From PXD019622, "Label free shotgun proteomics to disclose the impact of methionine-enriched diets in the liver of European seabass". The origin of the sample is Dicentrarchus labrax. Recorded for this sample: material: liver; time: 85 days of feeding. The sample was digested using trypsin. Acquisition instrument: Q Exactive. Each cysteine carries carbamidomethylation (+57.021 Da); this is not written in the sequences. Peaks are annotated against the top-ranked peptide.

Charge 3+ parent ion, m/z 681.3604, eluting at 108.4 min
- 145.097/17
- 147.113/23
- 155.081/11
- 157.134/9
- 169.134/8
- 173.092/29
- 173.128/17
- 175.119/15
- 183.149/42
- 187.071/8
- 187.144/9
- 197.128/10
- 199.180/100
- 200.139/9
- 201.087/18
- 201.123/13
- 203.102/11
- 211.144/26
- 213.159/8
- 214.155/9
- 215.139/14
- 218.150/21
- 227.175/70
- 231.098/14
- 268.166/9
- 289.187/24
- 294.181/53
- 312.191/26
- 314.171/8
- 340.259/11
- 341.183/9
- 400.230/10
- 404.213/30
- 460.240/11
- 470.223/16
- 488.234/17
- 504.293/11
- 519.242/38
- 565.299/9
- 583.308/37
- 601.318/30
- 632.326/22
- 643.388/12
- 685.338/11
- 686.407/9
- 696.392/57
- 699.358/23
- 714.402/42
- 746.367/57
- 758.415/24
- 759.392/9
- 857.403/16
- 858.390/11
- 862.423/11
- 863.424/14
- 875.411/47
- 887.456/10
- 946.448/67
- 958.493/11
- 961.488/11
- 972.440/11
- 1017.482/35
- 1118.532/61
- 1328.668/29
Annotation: y1 +K = 147.113; y2 +A = 218.150; y3 +A = 289.187; y3²⁺ = 145.097; y4 +D = 404.213; y5 +D = 519.242; y6 +L = 632.326; y7 +N = 746.367; y8 +E = 875.411; y9 +A = 946.448; y10 +A = 1017.482; y11 +T = 1118.532; y13 +PI = 1328.668; b2 +IL = 227.175; b6 = 601.318; b7 +L = 714.402; y2-H2O = 200.139; y2-NH3 = 201.123; y8-H2O = 857.403; y8-NH3 = 858.390; b6-H2O = 583.308; b7-H2O = 696.392; a2 = 199.180; a7 = 686.407; int(TA-H2O) = 155.081; int(TA) = 173.092; int(LP-CO) = 183.149; int(DA) = 187.071; int(LT-CO) = 187.144; int(LT-H2O) = 197.128; int(AE) = 201.087; int(TE-CO) = 203.102; int(LP) = 211.144; int(LT) = 215.139; int(TE) = 231.098; int(GLP) = 268.166; int(PIT-H2O) = 294.181; int(PIT) = 312.191
Peptide matches:
- ILTESGLPITAAENLDDAAK 0.99
Formula: C88H148N22O33
Calculated monoisotopic mass: 2041.0579 Da
Share of listed intensity explained: 78%
Backbone bonds with an ion: 14 of 19
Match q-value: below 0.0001
Protein match: Succinate--CoA ligase [GDP-forming] subunit beta, mitochondrial (SUCLG2, A0A8P4GB30)
Taxon: Dicentrarchus labrax
Precursor neutral mass: 2041.059 Da